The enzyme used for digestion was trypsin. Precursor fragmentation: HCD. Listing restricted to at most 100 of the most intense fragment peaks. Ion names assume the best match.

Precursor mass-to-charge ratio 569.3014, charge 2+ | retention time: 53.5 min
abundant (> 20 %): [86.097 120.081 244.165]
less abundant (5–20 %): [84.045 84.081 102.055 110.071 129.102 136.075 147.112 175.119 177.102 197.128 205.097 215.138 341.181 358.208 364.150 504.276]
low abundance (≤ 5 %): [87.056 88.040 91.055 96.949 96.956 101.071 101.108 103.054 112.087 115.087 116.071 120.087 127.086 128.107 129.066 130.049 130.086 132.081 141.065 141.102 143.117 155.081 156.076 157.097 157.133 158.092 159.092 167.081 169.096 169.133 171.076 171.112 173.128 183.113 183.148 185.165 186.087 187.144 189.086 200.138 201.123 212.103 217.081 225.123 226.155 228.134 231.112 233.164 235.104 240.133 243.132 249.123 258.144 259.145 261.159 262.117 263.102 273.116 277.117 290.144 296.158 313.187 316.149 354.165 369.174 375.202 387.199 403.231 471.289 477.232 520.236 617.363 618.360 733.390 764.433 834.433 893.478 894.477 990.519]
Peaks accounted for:
m/z 147.112: y1
m/z 244.165: y2
m/z 358.208: y3
m/z 471.289: y4
m/z 618.360: y5
m/z 733.390: y6
m/z 834.433: y7
m/z 990.519: y9
m/z 205.097: b2
m/z 520.236: b5
m/z 129.102: y1-H2O
m/z 130.086: y1-NH3
m/z 226.155: y2-H2O
m/z 341.181: y3-NH3
m/z 387.199: b4-H2O
m/z 177.102: a2
m/z 157.097: GV internal
m/z 173.128: VT-CO internal
m/z 183.113: VT-H2O internal
m/z 189.086: TD-CO internal
m/z 200.138: IN-CO internal
m/z 201.123: VT internal
m/z 212.103: NP internal
m/z 217.081: TD internal
m/z 228.134: IN internal
m/z 233.164: FI-CO internal
m/z 240.133: GVT-H2O internal
m/z 258.144: GVT internal
m/z 261.159: FI internal
m/z 263.102: DF internal
m/z 316.149: VTD internal
m/z 364.150: TDF internal
m/z 375.202: FIN internal
m/z 477.232: TDFI internal
m/z 84.081: immonium K-NH3
m/z 86.097: immonium L/I
m/z 87.056: immonium N
m/z 88.040: immonium D
m/z 101.108: immonium K
m/z 120.081: immonium F
Best hit: FGVTDFINPK, 99%
Modifications: none | Elemental formula: C54H80N12O15 | Calculated mass: 1136.5866 Da | Bonds covered: 9 of 9 | Measured neutral mass: 1136.588 Da | Order taken from the database: none
Further peaks fit a co-eluting peptide: ELEFLTLDR (2+, m/z 568.30): y1 175.119, b2 243.132, y2 290.144, y3 403.231, y4 504.276, y5 617.363, y6 764.433